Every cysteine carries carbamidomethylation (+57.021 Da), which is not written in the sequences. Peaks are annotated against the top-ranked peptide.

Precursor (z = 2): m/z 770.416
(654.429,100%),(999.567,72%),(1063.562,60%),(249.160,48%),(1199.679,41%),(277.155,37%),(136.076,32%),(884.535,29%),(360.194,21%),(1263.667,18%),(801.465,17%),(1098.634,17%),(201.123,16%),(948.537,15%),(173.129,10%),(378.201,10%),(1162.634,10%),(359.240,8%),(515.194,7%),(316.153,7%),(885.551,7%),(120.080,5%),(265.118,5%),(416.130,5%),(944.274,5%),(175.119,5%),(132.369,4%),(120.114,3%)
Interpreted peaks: 120.080 F immonium, 136.076 Y immonium, 173.129 internal-TV-CO, 175.119 y1, 201.123 internal-TV, 249.160 a2, 265.118 internal-YT, 277.155 b2, 316.153 internal-TVD, 359.240 y3, 360.194 b3-H2O, 378.201 b3, 654.429 y6, 801.465 y7, 884.535 y8-CH4SO, 948.537 y8, 999.567 y9-CH4SO, 1063.562 y9, 1098.634 y10-CH4SO, 1162.634 y10, 1199.679 y11-CH4SO, 1263.667 y11
Matches:
1. LYTVDFM[+15.9949]PVVLAR | near certain
Modified residues: oxidation on M7
Molecular formula: C72H114N16O19S
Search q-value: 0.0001
Protein: Ubiquinone biosynthesis monooxygenase COQ6, mitochondrial (LOC113499099, A0A7E5W401)
Location: 441-453
Neutral mass: 1538.817 Da

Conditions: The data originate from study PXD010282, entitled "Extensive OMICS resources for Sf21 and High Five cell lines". The study's record names Spodoptera frugiperda and Trichoplusia ni. Experimental condition: strain: High Five; material: cells; extract: tryptic peptides, high pH reversed-phase prefractionated; method: MaxQuant Andromeda peak list, HCD FTMS. The digest was prepared with trypsin. Processing: isotope clusters collapsed and converted to charge 1; other peaks left as measured.